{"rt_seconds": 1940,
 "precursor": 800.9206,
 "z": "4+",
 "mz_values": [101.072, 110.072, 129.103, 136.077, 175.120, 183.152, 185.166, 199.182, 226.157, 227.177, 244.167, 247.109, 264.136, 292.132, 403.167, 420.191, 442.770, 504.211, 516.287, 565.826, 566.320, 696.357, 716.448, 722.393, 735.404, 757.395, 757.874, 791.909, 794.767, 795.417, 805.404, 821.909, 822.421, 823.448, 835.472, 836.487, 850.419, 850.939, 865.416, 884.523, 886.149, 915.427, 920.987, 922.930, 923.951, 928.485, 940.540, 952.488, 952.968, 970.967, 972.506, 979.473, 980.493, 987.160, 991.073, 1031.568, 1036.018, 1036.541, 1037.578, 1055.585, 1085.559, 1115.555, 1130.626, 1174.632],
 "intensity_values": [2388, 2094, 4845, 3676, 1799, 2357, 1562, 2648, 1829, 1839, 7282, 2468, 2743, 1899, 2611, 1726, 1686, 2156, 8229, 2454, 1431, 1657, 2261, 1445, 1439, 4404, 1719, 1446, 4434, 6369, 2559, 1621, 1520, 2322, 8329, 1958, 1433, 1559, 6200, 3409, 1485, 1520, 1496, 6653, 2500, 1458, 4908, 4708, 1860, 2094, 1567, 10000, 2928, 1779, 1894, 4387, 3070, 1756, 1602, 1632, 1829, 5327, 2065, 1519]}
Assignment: LIVKDFPAM[Oxidation]VIIDSEGNNLYETGKAQYR
Certainty: very strong, 99%
PTMs: oxidation on M9
Monoisotopic mass: 3199.6224 Da
Error: +9.7 ppm
Backbone bonds with an ion: 13 of 27
Species: Acididesulfobacillus acetoxydans
Residues whose order the peaks leave open: V3-A8, E15-L19, G23-Y27
Peak assignments: {"y1 +R": 175.120, "y6": 722.393, "y7 +T": 823.448, "y8 +E": 952.488, "y9 +Y": 1115.555, "y14++": 821.909, "y15++ +S": 865.416, "y16++ +D": 922.930, "y17++ +I": 979.473, "y18++ +I": 1036.018, "y19++ +V": 1085.559, "b2 +LI": 227.177, "b8": 884.523, "b8++": 442.770, "b9 +M[Oxidation]": 1031.568, "b9++": 516.287, "b10 +V": 1130.626, "b10++": 565.826, "y17-NH3++": 970.967, "b17-H2O++": 920.987, "a2": 199.182, "int QY-CO": 264.136, "int QY": 292.132, "imm(Q)": 101.072, "imm(Y)": 136.077}

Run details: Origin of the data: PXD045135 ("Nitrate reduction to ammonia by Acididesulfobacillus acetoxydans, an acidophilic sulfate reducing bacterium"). This one is from Acididesulfobacillus acetoxydans. Experimental condition: strain: DSM 29876; material: cells; medium: anoxic basal medium with glycerol and yeast extract; time: mid-exponential phase; treatment: nitrate as electron acceptor (20 mM nitrate). Digested with trypsin. The mass spectrometer used was Orbitrap Exploris 480, with HCD as the fragmentation method.